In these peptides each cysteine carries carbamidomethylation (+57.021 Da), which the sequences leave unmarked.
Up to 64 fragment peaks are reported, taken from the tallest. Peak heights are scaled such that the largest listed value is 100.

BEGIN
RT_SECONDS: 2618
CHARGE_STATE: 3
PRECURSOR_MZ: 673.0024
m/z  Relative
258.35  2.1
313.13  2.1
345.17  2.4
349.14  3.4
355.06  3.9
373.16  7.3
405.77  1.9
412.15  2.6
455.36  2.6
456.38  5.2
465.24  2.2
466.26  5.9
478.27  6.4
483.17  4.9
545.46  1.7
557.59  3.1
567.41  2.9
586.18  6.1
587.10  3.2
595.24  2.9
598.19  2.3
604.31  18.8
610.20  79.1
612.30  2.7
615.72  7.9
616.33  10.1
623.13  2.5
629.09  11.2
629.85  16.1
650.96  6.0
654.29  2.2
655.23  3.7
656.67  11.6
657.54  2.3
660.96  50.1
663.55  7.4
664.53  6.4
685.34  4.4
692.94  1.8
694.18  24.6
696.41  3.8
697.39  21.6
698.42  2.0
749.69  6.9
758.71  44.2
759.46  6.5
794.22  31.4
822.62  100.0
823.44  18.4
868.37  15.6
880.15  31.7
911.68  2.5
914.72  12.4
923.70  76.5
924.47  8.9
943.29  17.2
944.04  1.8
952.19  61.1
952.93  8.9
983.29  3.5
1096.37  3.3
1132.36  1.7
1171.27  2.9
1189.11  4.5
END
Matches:
1. LGSDGAEESMETLPK[Label:13C(6)]PSEK[Label:13C(6)]	secure
Chemical formula: C71[13C]12H137N21O34S
Calculated mass: 2015.9760 Da
Precursor mass error: +4.6 ppm
Bond coverage: 13 of 18
Taxon: Mus musculus
Assigned peaks: 466.26 = y4, 697.39 = y6, 911.68 = y8, 456.38 = y8^2, 629.85 = y11^2, 694.18 = y12^2, 758.71 = y13^2, 794.22 = y14^2, 822.62 = y15^2, 880.15 = y16^2, 923.70 = y17^2, 616.33 = y17^3, 952.19 = y18^2, 373.16 = b4, 604.31 = b12^2, 660.96 = b13^2, 868.37 = b17^2, 943.29 = y18-H2O^2, 355.06 = b4-H2O, 412.15 = b5-H2O, 483.17 = b6-H2O, 612.30 = b7-H2O, 698.42 = y6 iso1

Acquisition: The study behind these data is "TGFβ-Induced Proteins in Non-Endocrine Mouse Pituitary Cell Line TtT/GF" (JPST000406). The sample derives from Mus musculus. The sample: strain: TtT/GF; material: cultured cells; silac mix: vehicle (light) and SB431542 TGFβ receptor I inhibitor (heavy); fraction: fraction 2. The proteins were cleaved with trypsin. Spectra were acquired on LTQ Orbitrap. Fragment tolerance: 0.5 m/z.